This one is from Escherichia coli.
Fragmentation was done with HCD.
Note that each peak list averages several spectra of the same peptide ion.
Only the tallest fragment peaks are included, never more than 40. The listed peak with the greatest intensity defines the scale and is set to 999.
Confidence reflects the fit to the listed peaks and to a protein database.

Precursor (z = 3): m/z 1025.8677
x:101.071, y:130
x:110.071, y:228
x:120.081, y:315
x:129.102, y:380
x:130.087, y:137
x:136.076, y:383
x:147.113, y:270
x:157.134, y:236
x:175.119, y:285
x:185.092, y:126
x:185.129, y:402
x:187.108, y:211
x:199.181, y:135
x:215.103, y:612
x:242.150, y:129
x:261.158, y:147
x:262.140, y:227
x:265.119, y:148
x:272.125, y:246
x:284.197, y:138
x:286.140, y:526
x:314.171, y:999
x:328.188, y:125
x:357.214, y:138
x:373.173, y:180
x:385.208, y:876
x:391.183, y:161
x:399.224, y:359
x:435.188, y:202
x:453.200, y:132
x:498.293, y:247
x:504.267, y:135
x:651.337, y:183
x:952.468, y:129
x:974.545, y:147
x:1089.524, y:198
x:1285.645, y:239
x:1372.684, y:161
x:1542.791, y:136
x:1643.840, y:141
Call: VDVAIISTTYIQQTGLSPVHDSVFIEDK - near certain, 99%
Mods: none
Formula: C138H219N33O46
Calculated mass: 3074.5812 Da
Explained intensity: 89%
Bonds covered: 15 of 27
Protein: Lipoprotein 28 (nlpA, P04846)
Order taken from the database: V1-D2, I6-Q13, G15-L16, P18-V19, D21-V23
Peak assignments:
147.11 y(1)+
262.14 y(2)+
391.18 y(3)+
504.27 y(4)+
651.34 y(5)+
952.47 y(8)+
1089.52 y(9)+
1285.65 y(11)+
1372.68 y(12)+
1542.79 y(14)+
1643.84 y(15)+
215.10 b(2)+
314.17 b(3)+
385.21 b(4)+
498.29 b(5)+
129.10 y(1)-H2O+
130.09 y(1)-NH3+
373.17 y(3)-H2O+
187.11 a(2)+
357.21 a(4)+
157.13 internal AI-CO
185.09 internal SP
185.13 internal AI
242.15 internal IQ
261.16 internal FI
265.12 internal TY
284.20 internal VAI
286.14 internal DVA
399.22 internal DVAI
453.20 internal STTY
101.07 imm(Q)
110.07 imm(H)
120.08 imm(F)
136.08 imm(Y)